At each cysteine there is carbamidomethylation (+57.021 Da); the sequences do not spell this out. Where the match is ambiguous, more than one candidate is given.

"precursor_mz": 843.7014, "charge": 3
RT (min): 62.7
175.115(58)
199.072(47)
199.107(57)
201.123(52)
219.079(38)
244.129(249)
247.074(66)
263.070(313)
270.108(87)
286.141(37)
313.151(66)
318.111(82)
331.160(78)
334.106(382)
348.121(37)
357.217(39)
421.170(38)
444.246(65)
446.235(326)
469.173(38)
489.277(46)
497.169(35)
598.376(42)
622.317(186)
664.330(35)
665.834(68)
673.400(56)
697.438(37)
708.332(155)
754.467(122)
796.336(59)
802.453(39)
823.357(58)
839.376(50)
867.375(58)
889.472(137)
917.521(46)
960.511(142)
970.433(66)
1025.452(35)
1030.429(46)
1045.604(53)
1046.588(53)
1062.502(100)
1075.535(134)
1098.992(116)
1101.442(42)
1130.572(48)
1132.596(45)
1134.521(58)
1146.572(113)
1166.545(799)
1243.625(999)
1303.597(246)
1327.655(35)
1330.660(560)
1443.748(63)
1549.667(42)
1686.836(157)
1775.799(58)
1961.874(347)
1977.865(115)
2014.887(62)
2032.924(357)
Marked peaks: 446.235 -> y4 | 708.332 -> y6 | 823.357 -> y7 | 970.433 -> y8 | 1166.545 -> y10 | 1303.597 -> y11 | 1775.799 -> y15 | 1961.874 -> y17 | 2032.924 -> y18 | 263.070 -> b2 | 334.106 -> b3 | 497.169 -> b4 | 2014.887 -> y18-H2O | 199.072 -> b2-CH4SO | 270.108 -> b3-CH4SO | 469.173 -> a4 | 286.141 -> internal GEV | 421.170 -> internal DAYA
Best hit: M[+15.9949]DAYAGEVQNMHPVFDFDSPSR 99%
Modifications: oxidation on M1; Elemental formula: C109H157N29O37S2; Error: +3.4 ppm; Intensity explained: 42%; From protein: Glucose-methanol-choline oxidoreductase N-terminal domain-containing protein (SMACR_06860, A0A8S8Z9Q7); Species: Sordaria macrospora; Precursor neutral mass: 2528.082 Da

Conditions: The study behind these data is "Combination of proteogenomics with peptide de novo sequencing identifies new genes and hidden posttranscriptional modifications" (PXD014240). The sample was obtained from Sordaria macrospora. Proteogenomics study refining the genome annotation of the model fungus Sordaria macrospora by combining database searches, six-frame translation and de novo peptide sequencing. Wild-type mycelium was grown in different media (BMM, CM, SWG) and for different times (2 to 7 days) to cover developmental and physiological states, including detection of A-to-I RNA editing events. The sample: strain: R19027 (wild type); genotype: wild type; genome: PRJNA391581; material: mycelium; time: 7 days; medium: BMM liquid medium; method: trypsin digestion, pH 8. Cleaved with trypsin.